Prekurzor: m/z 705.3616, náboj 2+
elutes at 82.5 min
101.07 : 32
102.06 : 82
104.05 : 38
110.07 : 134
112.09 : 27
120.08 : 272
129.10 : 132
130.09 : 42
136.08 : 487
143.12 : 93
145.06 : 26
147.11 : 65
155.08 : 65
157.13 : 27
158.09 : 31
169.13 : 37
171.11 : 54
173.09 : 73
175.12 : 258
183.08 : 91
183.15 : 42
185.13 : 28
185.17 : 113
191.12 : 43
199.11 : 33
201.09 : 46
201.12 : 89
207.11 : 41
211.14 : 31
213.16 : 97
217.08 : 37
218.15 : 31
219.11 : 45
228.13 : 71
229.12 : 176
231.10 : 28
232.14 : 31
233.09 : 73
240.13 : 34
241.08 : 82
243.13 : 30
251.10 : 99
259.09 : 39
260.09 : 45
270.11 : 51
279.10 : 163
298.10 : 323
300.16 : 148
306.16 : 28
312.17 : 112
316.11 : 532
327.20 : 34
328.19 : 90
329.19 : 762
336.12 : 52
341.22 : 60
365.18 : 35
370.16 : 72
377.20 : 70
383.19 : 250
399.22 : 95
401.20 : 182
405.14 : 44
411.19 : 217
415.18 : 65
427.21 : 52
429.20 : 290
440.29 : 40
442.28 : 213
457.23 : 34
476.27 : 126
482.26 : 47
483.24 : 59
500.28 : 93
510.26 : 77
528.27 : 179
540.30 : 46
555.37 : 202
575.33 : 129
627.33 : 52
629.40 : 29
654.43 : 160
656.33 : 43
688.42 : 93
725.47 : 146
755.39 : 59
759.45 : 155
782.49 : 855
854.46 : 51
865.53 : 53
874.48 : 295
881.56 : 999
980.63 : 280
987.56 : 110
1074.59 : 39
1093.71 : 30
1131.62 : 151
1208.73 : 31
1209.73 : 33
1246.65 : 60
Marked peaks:
175.12 → y1
306.16 → y2
377.20 → y3
476.27 → y4
575.33 → y5
688.42 → y6
759.45 → y7
874.48 → y8
987.56 → y9
1074.59 → y10
1131.62 → y11
1246.65 → y12
279.10 → b2
336.12 → b3
158.09 → y1-17
405.14 → b4-18
251.10 → a2
260.09 → internal DGS
300.16 → internal LDA
399.22 → internal DALV
104.05 → M immonium
112.09 → R-17 immonium
136.08 → Y immonium
Match: YDGSLDALVVAMR (99%)
Elemental formula: C61H100N16O20S | Calculated monoisotopic mass: 1408.7021 Da | Share of listed intensity explained: 23% | Backbone bonds with an ion: 12 of 12 | Protein: Glycosyl transferase, group 2 family protein (MXAN_4619, Q1D3I6) | Location: 365-377 | Organism: Myxococcus xanthus | Residues whose order the peaks leave open: none
Another precursor seems to contribute: EADLVVGAVLIPGR (2+), giving b2 201.09, y2 232.14, b3 316.11, y3 329.19, b4 429.20, y4 442.28, b5 528.27, y5 555.37, b6 627.33, y6 654.43, y7 725.47, b8 755.39, y8 782.49, b9 854.46, y9 881.56, y10 980.63, y11 1093.71, y12 1208.73

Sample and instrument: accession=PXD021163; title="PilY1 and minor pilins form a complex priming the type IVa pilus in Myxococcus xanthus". This one is from Myxococcus xanthus DK 1622. Sample conditions: strain: DK1622 derivative. Digestion of the proteins employed trypsin. Instrument of acquisition: Q Exactive.